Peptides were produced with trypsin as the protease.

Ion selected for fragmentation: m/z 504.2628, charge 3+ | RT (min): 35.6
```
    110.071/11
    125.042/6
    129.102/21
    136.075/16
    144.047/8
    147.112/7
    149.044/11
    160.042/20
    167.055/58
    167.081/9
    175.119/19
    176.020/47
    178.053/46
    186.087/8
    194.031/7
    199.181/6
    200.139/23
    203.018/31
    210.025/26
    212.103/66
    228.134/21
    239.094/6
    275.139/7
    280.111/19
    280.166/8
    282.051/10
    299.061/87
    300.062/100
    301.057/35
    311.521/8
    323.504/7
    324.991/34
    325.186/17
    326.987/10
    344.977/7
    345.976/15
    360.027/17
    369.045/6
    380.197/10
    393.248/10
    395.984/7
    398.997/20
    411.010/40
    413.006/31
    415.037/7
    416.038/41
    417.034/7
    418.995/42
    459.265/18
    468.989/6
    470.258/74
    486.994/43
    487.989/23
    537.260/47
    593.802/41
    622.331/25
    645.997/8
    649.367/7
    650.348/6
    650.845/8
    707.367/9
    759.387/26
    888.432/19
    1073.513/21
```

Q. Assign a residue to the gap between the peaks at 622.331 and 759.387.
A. Taking the difference yields 137.056, in agreement with histidine (H), residue mass 137.059.

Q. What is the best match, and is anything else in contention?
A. {"PNIIGQEHYNVAR": "confident, 99%"}

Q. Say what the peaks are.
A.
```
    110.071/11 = imm. H
    125.042/6 = ?
    129.102/21 = ?
    136.075/16 = imm. Y
    144.047/8 = ?
    147.112/7 = ?
    149.044/11 = ?
    160.042/20 = ?
    167.055/58 = ?
    167.081/9 = ?
    175.119/19 = y_1
    176.020/47 = ?
    178.053/46 = ?
    186.087/8 = ?
    194.031/7 = ?
    199.181/6 = ?
    200.139/23 = ?
    203.018/31 = ?
    210.025/26 = ?
    212.103/66 = b_2
    228.134/21 = ?
    239.094/6 = ?
    275.139/7 = ?
    280.111/19 = ?
    280.166/8 = ?
    282.051/10 = ?
    299.061/87 = ?
    300.062/100 = ?
    301.057/35 = ?
    311.521/8 = ?
    323.504/7 = ?
    324.991/34 = ?
    325.186/17 = b_3
    326.987/10 = ?
    344.977/7 = ?
    345.976/15 = ?
    360.027/17 = ?
    369.045/6 = ?
    380.197/10 = y_6^2
    393.248/10 = ?
    395.984/7 = ?
    398.997/20 = ?
    411.010/40 = ?
    413.006/31 = ?
    415.037/7 = ?
    416.038/41 = ?
    417.034/7 = ?
    418.995/42 = ?
    459.265/18 = y_4
    468.989/6 = ?
    470.258/74 = ?
    486.994/43 = ?
    487.989/23 = ?
    537.260/47 = y_9^2
    593.802/41 = y_10^2
    622.331/25 = y_5
    645.997/8 = ?
    649.367/7 = ?
    650.348/6 = y_11^2
    650.845/8 = y_11^2+i
    707.367/9 = y_12^2
    759.387/26 = y_6
    888.432/19 = y_7
    1073.513/21 = y_9
```

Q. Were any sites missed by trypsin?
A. There are none.

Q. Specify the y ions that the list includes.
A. y1, y4, y5, y6, y7, y9, y10, y11 and y12.

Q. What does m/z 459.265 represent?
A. For m/z 459.265, the assignment is y_4: the last 4 residues (NVAR), charge 1+.